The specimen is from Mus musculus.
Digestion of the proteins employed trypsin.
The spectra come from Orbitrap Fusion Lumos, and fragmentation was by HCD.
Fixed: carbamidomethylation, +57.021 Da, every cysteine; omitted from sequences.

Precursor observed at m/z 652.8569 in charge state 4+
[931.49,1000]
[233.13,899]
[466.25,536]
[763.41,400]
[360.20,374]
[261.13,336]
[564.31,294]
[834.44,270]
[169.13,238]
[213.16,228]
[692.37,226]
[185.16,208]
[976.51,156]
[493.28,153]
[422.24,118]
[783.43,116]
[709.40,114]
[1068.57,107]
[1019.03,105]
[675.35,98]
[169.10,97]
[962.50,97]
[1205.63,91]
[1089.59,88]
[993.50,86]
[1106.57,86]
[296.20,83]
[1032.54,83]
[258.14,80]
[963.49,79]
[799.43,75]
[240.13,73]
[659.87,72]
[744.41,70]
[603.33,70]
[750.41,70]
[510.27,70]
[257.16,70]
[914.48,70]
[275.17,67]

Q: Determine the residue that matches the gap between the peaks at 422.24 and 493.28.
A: The difference is 71.04, which corresponds to alanine (A), residue mass 71.04.

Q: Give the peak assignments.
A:
275.17	y2 +QK
422.24	y3 +F
493.28	y4 +A
564.31	y5 +A
692.37	y6 +Q
763.41	y7 +A
834.44	y8 +A
931.49	y9 +P
466.25	y9 2+
1032.54	y10 +T
962.50	y18 2+
1019.03	y19 2+ +L
1068.57	y20 2+ +V
750.41	y21 3+ +I
783.43	y22 3+ +V
261.13	b2 +M(ox)I
360.20	b3 +V
257.16	y2-H2O
258.14	y2-NH3
675.35	y6-NH3
914.48	y9-NH3
296.20	b3-CH4SO
233.13	a2
169.10	internal PA
185.16	internal IV-CO
213.16	internal IV
240.13	internal PAA
510.27	internal PAAQAA

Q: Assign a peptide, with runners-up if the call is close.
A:
- M(ox)IVIVLGHHLGKDFTPAAQAAFQK (confidence 99%)